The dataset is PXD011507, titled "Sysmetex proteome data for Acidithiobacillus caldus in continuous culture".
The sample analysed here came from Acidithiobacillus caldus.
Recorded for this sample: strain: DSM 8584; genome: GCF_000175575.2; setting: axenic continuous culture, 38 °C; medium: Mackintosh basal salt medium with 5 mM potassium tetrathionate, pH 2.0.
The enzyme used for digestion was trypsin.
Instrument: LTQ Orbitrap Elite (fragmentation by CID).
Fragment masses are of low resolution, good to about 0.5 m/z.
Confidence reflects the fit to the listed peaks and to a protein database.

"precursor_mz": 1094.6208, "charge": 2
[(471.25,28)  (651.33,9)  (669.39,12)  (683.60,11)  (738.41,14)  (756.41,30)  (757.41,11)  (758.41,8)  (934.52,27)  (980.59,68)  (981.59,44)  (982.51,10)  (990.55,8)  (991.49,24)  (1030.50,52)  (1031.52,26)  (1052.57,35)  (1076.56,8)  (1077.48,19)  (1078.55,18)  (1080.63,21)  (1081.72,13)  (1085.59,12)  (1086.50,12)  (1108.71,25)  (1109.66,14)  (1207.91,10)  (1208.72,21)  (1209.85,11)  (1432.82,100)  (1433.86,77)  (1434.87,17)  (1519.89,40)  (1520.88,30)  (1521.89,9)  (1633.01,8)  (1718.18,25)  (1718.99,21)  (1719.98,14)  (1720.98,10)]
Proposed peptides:
1. AHIFSLSPQVKPAELVPAQR 99%
Elemental formula: C100H162N28O27 | Theoretical neutral mass: 2187.2164 Da | Mass error: +4.9 ppm | Backbone bonds with an ion: 10 of 19 | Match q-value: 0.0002 | Observed mass: 2187.227 Da | Residues whose order the peaks leave open: A1-H2, I3-F4, P8-Q9, P12-E14, L15-V16, P17-R20
What each peak is:
471.25  y4
683.60  y6
980.59  y9
1108.71  y10
1207.91  y11
1432.82  y13
1519.89  y14
1633.01  y15
1719.98  y16
990.55  y18++
669.39  b6
756.41  b7
1080.63  b10
1208.72  b11
651.33  b6-H2O
738.41  b7-H2O
1052.57  a10
934.52  y17++ or b18-H2O++
1085.59  prec-H2O++
757.41  b7 13C
1081.72  b10 13C
1109.66  y10 13C
1209.85  b11 13C
1433.86  y13 13C
1520.88  y14 13C
1720.98  y16 13C